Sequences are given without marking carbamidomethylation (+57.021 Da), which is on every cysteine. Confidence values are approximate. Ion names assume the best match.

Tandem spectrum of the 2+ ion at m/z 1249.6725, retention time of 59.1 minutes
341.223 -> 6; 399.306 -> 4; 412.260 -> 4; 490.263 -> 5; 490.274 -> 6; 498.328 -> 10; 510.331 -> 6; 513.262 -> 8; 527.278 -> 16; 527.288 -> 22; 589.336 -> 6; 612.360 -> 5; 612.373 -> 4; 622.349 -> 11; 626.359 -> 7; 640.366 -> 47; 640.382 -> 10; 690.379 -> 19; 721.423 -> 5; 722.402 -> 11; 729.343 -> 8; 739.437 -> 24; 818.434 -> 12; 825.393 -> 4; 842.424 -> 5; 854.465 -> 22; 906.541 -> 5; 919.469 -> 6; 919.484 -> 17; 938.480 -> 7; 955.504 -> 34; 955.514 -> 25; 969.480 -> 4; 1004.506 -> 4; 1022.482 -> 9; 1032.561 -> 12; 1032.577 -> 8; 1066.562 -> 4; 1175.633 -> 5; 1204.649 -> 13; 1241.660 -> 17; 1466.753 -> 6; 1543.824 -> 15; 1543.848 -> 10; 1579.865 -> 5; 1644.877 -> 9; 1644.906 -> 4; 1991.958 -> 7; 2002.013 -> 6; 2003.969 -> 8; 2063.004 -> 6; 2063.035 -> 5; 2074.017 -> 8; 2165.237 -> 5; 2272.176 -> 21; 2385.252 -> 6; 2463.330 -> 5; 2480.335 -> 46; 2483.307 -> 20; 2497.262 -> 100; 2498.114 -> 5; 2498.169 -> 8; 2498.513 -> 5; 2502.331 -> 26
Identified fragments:
- y5, 490.263
- y6 +V, 589.336
- y7 +T, 690.379
- y8 +Q, 818.434
- y9 +T, 919.484
- y10 +I, 1032.561
- y12 +TA, 1204.649
- y15 +PLE, 1543.824
- y16 +T, 1644.877
- y22, 2272.176
- y23 +I, 2385.252
- b3 +LIN, 341.223
- b4 +A, 412.260
- b5 +N[+0.9840], 527.278
- b6 +I, 640.366
- b7 +V, 739.437
- b8 +D, 854.465
- b9 +T, 955.514
- b14, 1466.753
- b15 +I, 1579.865
- b6-H2O, 622.349
- b7-H2O, 721.423
- b7-NH3, 722.402
- b9-NH3, 938.480
- a6, 612.373
Top candidate: LINAN[+0.9840]IVDTPLETAITQTVNGTAK, high, 95%
Modifications: deamidation on N5
Elemental formula: C108H184N28O39
Mass error: +1.2 ppm
Explained intensity: 41%
Cleavages seen: 16 of 23
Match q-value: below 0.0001
From protein: RHS repeat protein (D1632_15390, A0A3M7L862)
Residues: 817-840
Species: Chryseobacterium nematophagum
Neutral mass: 2497.330 Da
Order not shown by the fragments: P10-E12, T13-A14, N20-K24

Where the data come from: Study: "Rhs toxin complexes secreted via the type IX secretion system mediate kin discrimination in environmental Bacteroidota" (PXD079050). Sample from Chryseobacterium nematophagum. Proteolytic enzyme: trypsin. Which instrument? timsTOF HT.